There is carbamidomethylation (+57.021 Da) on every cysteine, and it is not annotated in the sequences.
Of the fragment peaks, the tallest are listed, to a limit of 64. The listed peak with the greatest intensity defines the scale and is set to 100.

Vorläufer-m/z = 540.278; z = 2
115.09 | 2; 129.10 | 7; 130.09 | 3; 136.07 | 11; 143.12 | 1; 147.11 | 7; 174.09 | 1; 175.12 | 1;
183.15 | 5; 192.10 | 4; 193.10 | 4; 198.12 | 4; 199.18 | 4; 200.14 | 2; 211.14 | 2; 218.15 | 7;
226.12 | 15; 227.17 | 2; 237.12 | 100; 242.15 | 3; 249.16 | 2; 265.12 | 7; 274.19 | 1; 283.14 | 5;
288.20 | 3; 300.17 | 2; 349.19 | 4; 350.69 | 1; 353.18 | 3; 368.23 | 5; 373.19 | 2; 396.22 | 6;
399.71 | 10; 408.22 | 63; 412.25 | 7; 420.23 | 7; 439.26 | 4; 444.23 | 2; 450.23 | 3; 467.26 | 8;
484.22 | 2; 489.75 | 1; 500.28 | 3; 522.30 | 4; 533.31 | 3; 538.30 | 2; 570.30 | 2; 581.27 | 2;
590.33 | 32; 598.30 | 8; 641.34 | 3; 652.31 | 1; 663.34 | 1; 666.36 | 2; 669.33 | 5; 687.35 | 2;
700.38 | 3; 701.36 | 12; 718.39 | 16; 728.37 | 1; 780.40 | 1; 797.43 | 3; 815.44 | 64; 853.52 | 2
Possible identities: {"TYPQGLAMAK": 0.99}
Modified residues: none
Share of listed intensity explained: 80%
Bonds covered: 9 of 9
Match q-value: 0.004
Protein: Ras-related C3 botulinum toxin substrate 1 (Rac1, P63001)
Peptide ends: one end was not made by the enzyme
Order not fixed by the main ion series: none
Interpreted peaks: 129.10 = y1-H2O; 130.09 = y1-NH3; 136.07 = imm Y; 147.11 = y1; 198.12 = int. PQ-CO; 200.14 = y2-H2O; 218.15 = y2; 226.12 = int. PQ; 237.12 = a2; 242.15 = int. GLA; 265.12 = b2; 283.14 = int. PQG; 349.19 = y3; 373.19 = int. GLAM; 396.22 = int. PQGL; 399.71 = y8-NH3++; 408.22 = y8++; 420.23 = y4; 467.26 = int. PQGLA; 489.75 = y9++; 533.31 = y5; 590.33 = y6; 598.30 = int. PQGLAM; 701.36 = y7-NH3; 718.39 = y7; 815.44 = y8

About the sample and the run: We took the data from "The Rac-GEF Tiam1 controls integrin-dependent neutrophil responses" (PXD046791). Organism: Mus musculus. Conditions of this sample: material: neutrophils; treatment: fMLP; bait GST-Rac1-G15A; extract: GST-Rac1-G15A pull-down, high-pH reversed-phase fractions. Digestion protease: trypsin. Instrument: Orbitrap Fusion Lumos; fragmentation: HCD.